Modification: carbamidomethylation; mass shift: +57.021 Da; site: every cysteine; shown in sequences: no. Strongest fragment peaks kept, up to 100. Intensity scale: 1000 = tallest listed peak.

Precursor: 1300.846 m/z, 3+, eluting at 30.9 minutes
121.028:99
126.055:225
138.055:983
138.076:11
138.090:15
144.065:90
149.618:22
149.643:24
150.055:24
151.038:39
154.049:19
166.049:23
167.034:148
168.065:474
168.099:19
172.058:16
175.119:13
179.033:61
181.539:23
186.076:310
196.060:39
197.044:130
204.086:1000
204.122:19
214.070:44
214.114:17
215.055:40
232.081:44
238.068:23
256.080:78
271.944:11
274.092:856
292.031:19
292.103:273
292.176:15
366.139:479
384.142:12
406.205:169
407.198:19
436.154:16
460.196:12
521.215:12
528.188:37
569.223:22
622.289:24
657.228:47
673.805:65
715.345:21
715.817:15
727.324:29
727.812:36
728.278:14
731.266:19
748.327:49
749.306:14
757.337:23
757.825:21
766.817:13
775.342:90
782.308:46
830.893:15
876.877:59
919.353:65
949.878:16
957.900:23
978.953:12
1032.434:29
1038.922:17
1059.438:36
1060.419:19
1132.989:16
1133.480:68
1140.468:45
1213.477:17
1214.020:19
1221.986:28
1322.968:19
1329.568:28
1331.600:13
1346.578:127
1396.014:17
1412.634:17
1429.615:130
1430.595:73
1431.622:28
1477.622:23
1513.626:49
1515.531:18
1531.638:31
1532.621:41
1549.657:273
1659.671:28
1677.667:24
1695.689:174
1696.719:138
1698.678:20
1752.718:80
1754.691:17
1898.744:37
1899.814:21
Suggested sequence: NVTLHCTDGSSR, glycosylated (about 2554 Da of glycan, composition uncertain)
Certainty: 0.90
Fragment matches:
138.055 ox HexNAc fragment
144.065 ox HexNAc fragment
168.065 ox HexNAc-2H2O
175.119 y1
186.076 ox HexNAc-H2O
204.086 ox HexNAc
214.114 b2
274.092 ox NeuAc-H2O
292.103 ox NeuAc
366.139 ox HexHexNAc
406.205 y4
460.196 y8(2+)
528.188 ox Hex2HexNAc
622.289 y6
657.228 ox HexHexNAcNeuAc
673.805 Y0(2+)
775.342 Y1(2+)
782.308 y7
876.877 Y2(2+)
919.353 y8
957.900 Y3(2+)
1032.434 y9
1038.922 Y4(2+)
1133.480 y10

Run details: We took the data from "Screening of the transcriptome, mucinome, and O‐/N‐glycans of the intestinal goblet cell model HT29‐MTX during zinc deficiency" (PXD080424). The sample was prepared from Homo sapiens. Protease for the digest: trypsin. How were the spectra acquired? On Orbitrap Eclipse, using HCD.